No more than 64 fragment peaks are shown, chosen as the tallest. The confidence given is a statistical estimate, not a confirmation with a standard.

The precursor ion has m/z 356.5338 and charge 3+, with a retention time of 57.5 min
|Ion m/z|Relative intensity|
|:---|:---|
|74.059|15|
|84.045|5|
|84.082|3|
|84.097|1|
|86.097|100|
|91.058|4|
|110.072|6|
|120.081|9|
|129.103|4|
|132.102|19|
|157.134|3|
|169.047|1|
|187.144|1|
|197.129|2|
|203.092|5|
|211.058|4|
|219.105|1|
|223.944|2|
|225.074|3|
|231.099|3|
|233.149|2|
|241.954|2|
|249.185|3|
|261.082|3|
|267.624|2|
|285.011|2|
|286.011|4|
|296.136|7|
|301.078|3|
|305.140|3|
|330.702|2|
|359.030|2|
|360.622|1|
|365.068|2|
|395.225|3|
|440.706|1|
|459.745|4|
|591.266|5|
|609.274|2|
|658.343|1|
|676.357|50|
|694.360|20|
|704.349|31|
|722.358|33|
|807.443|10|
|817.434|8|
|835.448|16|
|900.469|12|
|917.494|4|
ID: EEHRGLLTI
P(correct): 99%
Mods: none | Calculated monoisotopic mass: 1066.5771 Da | Precursor error: +2.3 ppm | Explained intensity: 68% | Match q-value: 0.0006 | Taxon: Homo sapiens | Observed mass: 1066.580 Da
Matched peaks: 86.097 = Imm-L/I; 722.358 = b6; 704.349 = b6-H2O; 694.360 = a6; 132.102 = y1; 835.448 = b7; 74.059 = Imm-T; 807.443 = a7; 817.434 = b7-H2O; 296.136 = b5-H2O²⁺; 110.072 = Imm-H; 591.266 = b5-H2O; 84.045 = Imm-E-H2O; 459.745 = b8-H2O²⁺; 305.140 = b5²⁺; 231.099 = a2; 267.624 = b4-H2O²⁺; 233.149 = y2; 609.274 = b5

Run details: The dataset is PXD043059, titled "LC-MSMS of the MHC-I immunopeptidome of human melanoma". Biological source: Homo sapiens. The sample: extract: MHC class I immunoprecipitated peptides. No protease step here; the peptides were measured undigested. Instrument for these spectra: orbitrap.